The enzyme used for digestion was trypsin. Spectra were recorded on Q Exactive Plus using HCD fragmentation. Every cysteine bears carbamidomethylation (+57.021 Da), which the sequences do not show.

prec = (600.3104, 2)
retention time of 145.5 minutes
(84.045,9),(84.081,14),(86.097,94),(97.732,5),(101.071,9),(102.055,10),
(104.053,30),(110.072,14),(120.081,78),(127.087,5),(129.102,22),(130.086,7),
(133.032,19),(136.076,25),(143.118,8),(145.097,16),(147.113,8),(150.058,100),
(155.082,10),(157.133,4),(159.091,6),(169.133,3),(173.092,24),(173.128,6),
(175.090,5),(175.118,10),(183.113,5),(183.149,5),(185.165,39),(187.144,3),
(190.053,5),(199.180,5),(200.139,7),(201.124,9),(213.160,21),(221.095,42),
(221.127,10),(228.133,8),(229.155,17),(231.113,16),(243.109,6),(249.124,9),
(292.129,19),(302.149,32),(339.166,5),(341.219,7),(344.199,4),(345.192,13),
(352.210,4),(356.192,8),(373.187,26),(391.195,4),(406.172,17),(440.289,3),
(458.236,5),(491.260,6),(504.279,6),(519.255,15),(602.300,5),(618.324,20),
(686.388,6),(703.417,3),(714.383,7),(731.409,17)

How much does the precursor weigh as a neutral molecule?
1198.606 Da, from (m/z − 1.00728) × 2.

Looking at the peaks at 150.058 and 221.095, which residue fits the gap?
Taking the difference yields 71.037, in agreement with alanine (A), residue mass 71.037.

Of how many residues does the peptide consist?
The peptide is 10 residues long.

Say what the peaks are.
150.058: y1, 86.097: imm L/I, 120.081: imm F, 221.095: y2, 185.165: a2, 104.053: imm M, 136.076: imm Y, 173.092: internal-TA, 213.160: b2, 618.324: b5, 292.129: internal-YQ, 406.172: internal-YQN, 731.409: b6, 231.113: internal-FT-H2O, 145.097: internal-TA-CO, 519.255: internal-YQNI, 155.082: internal-TA-H2O, 221.127: internal-FT-CO, 84.045: imm Q-NH3, 101.071: imm Q, 249.124: internal-FT, 356.192: internal-QNI, 228.133: internal-NI, 200.139: internal-NI-CO, 714.383: b6-NH3, 243.109: internal-QN, 504.279: b4, 391.195: internal-VYQ, 703.417: a6

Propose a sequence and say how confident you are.
LVYQNIFTAM (confidence 99%)

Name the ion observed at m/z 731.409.
The signal at m/z 731.409 corresponds to b6, namely the first 6 residues (LVYQNI), charge 1+.

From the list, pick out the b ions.
b2, b4, b5 and b6.

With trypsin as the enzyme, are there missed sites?
The peptide contains none.